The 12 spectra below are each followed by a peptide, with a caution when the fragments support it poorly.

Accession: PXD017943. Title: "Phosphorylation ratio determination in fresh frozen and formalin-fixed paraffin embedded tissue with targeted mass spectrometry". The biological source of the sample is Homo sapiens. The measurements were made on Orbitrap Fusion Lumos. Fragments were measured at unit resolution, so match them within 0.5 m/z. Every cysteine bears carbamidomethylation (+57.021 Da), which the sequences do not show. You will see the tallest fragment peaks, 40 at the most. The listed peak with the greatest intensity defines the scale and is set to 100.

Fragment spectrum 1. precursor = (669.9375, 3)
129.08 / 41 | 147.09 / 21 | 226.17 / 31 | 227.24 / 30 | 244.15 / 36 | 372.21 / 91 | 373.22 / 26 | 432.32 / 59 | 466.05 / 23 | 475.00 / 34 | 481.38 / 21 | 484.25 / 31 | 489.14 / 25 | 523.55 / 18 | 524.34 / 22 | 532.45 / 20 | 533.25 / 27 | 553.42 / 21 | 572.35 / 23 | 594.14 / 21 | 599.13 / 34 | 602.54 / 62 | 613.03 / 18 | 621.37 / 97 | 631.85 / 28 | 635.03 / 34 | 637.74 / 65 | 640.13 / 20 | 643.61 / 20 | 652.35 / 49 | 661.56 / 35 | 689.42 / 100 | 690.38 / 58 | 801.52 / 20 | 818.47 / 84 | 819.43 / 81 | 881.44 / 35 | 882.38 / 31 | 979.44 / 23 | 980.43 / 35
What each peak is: [(147.09, "y1+"), (372.21, "y3+"), (602.54, "y5+"), (689.42, "y6+"), (818.47, "y7+"), (244.15, "b2+"), (129.08, "y1-H2O+"), (801.52, "y7-NH3+"), (226.17, "b2-H2O+"), (979.44, "b9-H3PO4+"), (637.74, "p-H3PO4+++"), (373.22, "y3+ isotope"), (690.38, "y6+ isotope")]
Candidate: SRPTS(ph)EGS(ph)DIESTEPQK, tentative, 55%; alternatively SRPT(ph)SEGS(ph)DIESTEPQK, doubtful, 20%; alternatively SRPT(ph)S(ph)EGSDIESTEPQK, doubtful, 10%; alternatively S(ph)RPTSEGS(ph)DIESTEPQK, doubtful, 5%
The doubt is over which residue is modified.
From protein: La-related protein 7 (LARP7, Q4G0J3)
Protein positions: 254-270

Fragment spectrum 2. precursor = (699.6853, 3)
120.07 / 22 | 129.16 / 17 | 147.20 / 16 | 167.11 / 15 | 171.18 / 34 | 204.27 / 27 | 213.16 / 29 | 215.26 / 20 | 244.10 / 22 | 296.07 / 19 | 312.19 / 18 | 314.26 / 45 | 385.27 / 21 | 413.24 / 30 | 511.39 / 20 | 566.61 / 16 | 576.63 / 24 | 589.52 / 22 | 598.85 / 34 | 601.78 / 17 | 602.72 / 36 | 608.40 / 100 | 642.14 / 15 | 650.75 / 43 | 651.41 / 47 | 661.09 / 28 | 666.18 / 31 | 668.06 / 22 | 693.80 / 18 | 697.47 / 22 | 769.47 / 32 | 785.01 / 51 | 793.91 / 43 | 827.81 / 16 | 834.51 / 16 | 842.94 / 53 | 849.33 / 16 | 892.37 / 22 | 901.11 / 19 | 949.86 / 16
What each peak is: [(147.20, "y1+"), (204.27, "y2+"), (511.39, "y5+"), (608.40, "y6+"), (598.85, "y11++"), (769.47, "y14++"), (892.37, "y16++"), (666.18, "y18+++"), (314.26, "b3+"), (413.24, "b4+"), (129.16, "y1-H2O+"), (901.11, "y17-H3PO4++"), (785.01, "b14-H2O++"), (171.18, "a2+"), (385.27, "a4+"), (949.86, "y18-H3PO4++ or y17++"), (693.80, "p-H2O+++"), (120.07, "imm(F)")]
Candidate: TPDVFSSS(ph)PLHLQPPPLGK, tentative, 45%; alternatively TPDVFSS(ph)SPLHLQPPPLGK, doubtful, 25%; alternatively TPDVFS(ph)SSPLHLQPPPLGK, doubtful, 25%
The doubt is over which residue is modified.
From protein: Son of sevenless homolog 1 (SOS1, Q07889)
Protein positions: 1222-1240

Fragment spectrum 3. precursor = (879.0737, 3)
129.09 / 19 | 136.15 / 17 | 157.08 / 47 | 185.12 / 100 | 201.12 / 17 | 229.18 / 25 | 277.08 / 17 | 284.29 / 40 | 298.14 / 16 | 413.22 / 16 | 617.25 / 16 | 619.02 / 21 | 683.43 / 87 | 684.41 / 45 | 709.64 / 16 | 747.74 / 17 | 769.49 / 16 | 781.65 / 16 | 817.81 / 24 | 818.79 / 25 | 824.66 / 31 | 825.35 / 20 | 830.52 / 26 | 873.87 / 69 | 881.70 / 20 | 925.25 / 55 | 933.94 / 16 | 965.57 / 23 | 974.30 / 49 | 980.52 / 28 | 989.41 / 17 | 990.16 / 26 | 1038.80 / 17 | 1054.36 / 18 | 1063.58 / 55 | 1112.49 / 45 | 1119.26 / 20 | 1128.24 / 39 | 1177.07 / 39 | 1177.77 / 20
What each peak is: none
Candidate: unidentified

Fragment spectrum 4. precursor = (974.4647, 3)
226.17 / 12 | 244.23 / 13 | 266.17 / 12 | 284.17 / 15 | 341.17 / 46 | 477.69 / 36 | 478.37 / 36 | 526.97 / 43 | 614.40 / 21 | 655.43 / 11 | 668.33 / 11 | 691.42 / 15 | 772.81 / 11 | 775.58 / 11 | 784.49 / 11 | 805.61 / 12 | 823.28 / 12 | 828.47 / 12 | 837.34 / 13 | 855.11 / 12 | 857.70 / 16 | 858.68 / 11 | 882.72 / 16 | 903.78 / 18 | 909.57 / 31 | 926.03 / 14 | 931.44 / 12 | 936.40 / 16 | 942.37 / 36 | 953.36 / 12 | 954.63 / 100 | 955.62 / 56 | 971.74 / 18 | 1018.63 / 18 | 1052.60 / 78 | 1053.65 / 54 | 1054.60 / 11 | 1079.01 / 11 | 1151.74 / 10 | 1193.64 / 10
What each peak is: [(341.17, "y3+"), (1052.60, "y9+"), (526.97, "y9++"), (1151.74, "y10+"), (855.11, "y15++"), (903.78, "y16++"), (668.33, "b5+"), (926.03, "b24+++"), (857.70, "y8-H3PO4+"), (954.63, "y9-H3PO4+"), (971.74, "y18-H3PO4++"), (1079.01, "y20-H3PO4++"), (784.49, "b7-H3PO4+"), (931.44, "b8-H3PO4+"), (1018.63, "b9-H3PO4+"), (691.42, "b12-H2O++"), (837.34, "b15-H3PO4++"), (226.17, "b2-H2O+ or y2-H2O+"), (244.23, "y2+ or b2+"), (805.61, "y14++ or b21+++"), (1053.65, "y9+ isotope")]
Candidate: NES(ph)KETLFSPVSIEEVPPRPPS(ph)PPK, leaning, 80%; alternatively NESKET(ph)LFSPVSIEEVPPRPPS(ph)PPK, doubtful, 10%; alternatively NESKETLFS(ph)PVSIEEVPPRPPS(ph)PPK, doubtful, 10%
The doubt is over which residue is modified.
From protein: Solute carrier family 15 member 2 (SLC15A2, Q16348)
Protein positions: 7-31

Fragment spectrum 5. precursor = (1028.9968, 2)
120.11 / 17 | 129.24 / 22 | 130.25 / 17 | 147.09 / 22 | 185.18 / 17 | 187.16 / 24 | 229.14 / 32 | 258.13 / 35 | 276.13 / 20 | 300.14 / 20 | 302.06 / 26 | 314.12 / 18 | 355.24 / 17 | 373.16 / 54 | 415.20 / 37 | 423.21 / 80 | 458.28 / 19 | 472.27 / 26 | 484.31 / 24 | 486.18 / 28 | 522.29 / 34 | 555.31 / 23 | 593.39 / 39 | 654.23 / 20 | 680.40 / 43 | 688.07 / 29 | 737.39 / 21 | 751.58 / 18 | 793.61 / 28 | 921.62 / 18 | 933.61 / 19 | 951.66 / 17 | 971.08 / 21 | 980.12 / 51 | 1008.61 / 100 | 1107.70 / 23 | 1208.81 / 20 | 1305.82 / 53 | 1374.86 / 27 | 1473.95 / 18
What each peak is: [(147.09, "y1+"), (276.13, "y2+"), (423.21, "y3+"), (522.29, "y4+"), (593.39, "y5+"), (680.40, "y6+"), (793.61, "y7+"), (921.62, "y8+"), (1008.61, "y9+"), (1107.70, "y10+"), (1208.81, "y11+"), (1305.82, "y12+"), (229.14, "b2+"), (300.14, "b3+"), (415.20, "b4+"), (486.18, "b5+"), (258.13, "y2-H2O+"), (1374.86, "y13-H3PO4+"), (688.07, "y13-H3PO4++"), (1473.95, "y14-H3PO4+"), (654.23, "b7-H3PO4+"), (458.28, "a5+"), (980.12, "p-H3PO4++"), (120.11, "imm(F)")]
Candidate: LDADAVS(ph)PTVSQLSAVFEK, confident, 99%
Error: +1.2 ppm
Intensity explained: 69%
From protein: Neurabin-2 (PPP1R9B, Q96SB3)
Protein positions: 199-217

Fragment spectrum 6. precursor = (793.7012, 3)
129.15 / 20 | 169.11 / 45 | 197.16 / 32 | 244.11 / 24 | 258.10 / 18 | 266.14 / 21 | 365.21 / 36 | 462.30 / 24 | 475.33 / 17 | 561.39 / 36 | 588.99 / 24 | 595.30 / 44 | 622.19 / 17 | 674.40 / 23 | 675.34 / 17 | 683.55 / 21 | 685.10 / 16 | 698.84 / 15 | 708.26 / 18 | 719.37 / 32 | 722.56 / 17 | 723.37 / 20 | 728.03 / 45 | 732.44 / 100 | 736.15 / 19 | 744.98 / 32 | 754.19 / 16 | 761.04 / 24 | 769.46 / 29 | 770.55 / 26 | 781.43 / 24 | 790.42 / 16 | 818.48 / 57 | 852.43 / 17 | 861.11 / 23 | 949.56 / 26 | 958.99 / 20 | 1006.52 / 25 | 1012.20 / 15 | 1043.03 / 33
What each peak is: [(244.11, "y2+"), (595.30, "y5+"), (852.43, "y8+"), (949.56, "y9+"), (475.33, "y9++"), (1006.52, "y10+"), (781.43, "y15++"), (197.16, "b2+"), (365.21, "b4+"), (462.30, "b5+"), (561.39, "b6+"), (818.48, "b8+"), (129.15, "y1-H2O+"), (958.99, "y19-H3PO4++"), (169.11, "a2+"), (266.14, "a3+"), (1043.03, "y21-H3PO4++ or y20++"), (761.04, "p-H3PO4+++")]
Candidate: VPPAPVPCPPPS(ph)PGPSAVPSS(ph)PK, leaning, 75%; alternatively VPPAPVPCPPPS(ph)PGPSAVPS(ph)SPK, doubtful, 20%
The doubt is over which residue is modified.
From protein: BAG family molecular chaperone regulator 3 (BAG3, O95817)
Protein positions: 366-388

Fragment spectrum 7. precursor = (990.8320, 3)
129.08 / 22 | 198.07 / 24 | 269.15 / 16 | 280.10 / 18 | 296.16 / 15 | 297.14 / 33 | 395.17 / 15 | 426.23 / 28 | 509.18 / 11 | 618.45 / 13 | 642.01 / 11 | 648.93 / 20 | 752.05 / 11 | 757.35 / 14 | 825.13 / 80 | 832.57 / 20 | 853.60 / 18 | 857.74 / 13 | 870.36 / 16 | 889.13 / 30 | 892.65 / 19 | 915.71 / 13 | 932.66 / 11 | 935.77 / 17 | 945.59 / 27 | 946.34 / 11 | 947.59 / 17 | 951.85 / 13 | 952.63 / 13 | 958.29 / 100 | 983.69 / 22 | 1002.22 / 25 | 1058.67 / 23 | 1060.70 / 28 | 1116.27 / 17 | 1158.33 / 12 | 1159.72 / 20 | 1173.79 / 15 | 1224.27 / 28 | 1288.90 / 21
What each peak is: [(618.45, "y5+"), (832.57, "y7+"), (947.59, "y8+"), (1060.70, "y9+"), (1159.72, "y10+"), (648.93, "y11++"), (825.13, "y15++"), (889.13, "y16++"), (945.59, "y17++"), (1002.22, "y18++"), (1058.67, "y19++"), (1116.27, "y20++"), (1173.79, "y21++"), (1224.27, "y22++"), (1288.90, "y23++"), (892.65, "y24+++"), (296.16, "b2+"), (395.17, "b3+"), (297.14, "b3-H3PO4+"), (426.23, "b4-H3PO4+"), (757.35, "b7-H3PO4+"), (870.36, "b8-H3PO4+"), (983.69, "b9-H3PO4+"), (857.74, "b16-H3PO4++"), (198.07, "b2-H3PO4+ or b3++"), (958.29, "p-H3PO4+++")]
Candidate: S(ph)QVETDDLILKPGVVHVIDVDRGEEK, confident, 99%
Error: -0.2 ppm
Intensity explained: 78%
From protein: Aquaporin-4 (AQP4, P55087)
Protein positions: 285-310

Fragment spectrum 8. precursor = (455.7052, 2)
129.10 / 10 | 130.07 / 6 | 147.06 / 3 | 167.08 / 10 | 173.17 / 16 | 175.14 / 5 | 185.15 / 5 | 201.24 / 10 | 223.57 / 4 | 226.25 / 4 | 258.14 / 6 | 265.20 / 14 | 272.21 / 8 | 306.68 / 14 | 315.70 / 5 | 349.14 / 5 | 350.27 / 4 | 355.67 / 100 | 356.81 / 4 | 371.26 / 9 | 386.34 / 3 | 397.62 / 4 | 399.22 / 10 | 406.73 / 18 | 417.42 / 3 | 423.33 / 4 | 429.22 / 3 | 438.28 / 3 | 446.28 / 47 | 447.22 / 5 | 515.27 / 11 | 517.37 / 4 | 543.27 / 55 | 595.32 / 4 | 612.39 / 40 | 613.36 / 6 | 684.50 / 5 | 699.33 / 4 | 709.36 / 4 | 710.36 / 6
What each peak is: [(175.14, "y1+"), (349.14, "y3+"), (446.28, "y4+"), (710.36, "y6+"), (355.67, "y6++"), (399.22, "y7++"), (201.24, "b2+"), (429.22, "y4-NH3+"), (515.27, "y5-H3PO4+"), (595.32, "y5-H2O+"), (612.39, "y6-H3PO4+"), (306.68, "y6-H3PO4++"), (699.33, "y7-H3PO4+"), (173.17, "a2+"), (406.73, "p-H3PO4++")]
Candidate: LSPS(ph)PSSR, confident, 99%
Error: +0.1 ppm
Intensity explained: 61%

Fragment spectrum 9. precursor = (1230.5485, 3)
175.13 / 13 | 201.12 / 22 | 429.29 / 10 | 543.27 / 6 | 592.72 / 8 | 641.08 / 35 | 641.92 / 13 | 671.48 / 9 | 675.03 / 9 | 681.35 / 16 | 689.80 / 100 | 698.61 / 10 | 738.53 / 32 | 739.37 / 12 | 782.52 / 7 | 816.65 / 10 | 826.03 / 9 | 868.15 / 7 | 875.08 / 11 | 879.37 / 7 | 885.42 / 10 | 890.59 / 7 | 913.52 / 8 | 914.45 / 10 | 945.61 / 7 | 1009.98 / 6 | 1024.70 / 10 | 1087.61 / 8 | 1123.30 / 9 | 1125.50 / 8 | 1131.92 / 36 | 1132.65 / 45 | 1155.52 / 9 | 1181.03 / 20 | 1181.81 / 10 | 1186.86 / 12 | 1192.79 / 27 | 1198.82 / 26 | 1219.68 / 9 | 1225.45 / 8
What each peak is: none
Candidate: unknown

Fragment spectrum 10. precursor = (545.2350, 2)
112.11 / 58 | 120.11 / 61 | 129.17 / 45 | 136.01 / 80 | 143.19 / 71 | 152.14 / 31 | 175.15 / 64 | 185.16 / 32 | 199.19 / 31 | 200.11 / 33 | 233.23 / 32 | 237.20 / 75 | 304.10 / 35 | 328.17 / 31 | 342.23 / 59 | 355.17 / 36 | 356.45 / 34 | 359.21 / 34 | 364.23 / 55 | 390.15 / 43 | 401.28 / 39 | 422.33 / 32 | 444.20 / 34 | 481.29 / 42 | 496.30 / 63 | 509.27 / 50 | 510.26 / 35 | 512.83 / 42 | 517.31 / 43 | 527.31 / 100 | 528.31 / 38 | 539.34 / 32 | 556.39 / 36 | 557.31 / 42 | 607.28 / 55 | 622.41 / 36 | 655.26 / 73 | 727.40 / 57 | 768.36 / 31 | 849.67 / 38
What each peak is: [(304.10, "y2+"), (401.28, "y3+"), (655.26, "y5+"), (328.17, "y5++"), (768.36, "y6+"), (557.31, "y5-H3PO4+"), (175.15, "y1+ or b2+"), (496.30, "p-H3PO4++"), (120.11, "imm(F)")]
Candidate: SSFLSS(ph)PER, leaning, 70%; alternatively SSFLS(ph)SPER, doubtful, 30%
The doubt is over which residue is modified.
From protein: C2 domain-containing protein 3 (C2CD3, Q4AC94)
Protein positions: 2127-2135

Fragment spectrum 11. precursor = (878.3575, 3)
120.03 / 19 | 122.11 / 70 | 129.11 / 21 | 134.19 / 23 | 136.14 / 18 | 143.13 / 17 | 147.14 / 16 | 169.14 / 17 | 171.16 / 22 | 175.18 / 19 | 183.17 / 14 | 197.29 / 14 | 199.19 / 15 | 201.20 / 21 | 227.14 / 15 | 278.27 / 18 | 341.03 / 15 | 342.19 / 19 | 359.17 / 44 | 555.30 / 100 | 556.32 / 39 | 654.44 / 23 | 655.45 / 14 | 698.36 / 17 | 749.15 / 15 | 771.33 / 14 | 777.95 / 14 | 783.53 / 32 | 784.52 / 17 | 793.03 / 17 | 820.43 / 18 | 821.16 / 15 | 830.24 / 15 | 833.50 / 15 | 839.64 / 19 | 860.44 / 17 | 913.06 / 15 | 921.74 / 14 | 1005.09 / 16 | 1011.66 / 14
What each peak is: none
Candidate: none found

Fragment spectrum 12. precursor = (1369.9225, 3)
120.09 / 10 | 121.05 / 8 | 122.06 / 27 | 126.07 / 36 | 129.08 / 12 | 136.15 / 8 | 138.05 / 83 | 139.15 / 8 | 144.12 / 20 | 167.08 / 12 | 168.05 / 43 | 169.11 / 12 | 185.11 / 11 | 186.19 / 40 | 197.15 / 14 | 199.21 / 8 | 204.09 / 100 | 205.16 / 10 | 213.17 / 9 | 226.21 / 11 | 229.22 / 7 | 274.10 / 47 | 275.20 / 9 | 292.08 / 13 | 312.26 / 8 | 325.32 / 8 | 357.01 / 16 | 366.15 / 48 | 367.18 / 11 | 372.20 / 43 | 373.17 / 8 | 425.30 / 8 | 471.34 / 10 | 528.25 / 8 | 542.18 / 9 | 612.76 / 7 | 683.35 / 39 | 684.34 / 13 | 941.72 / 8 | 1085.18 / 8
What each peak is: none
Candidate: not identified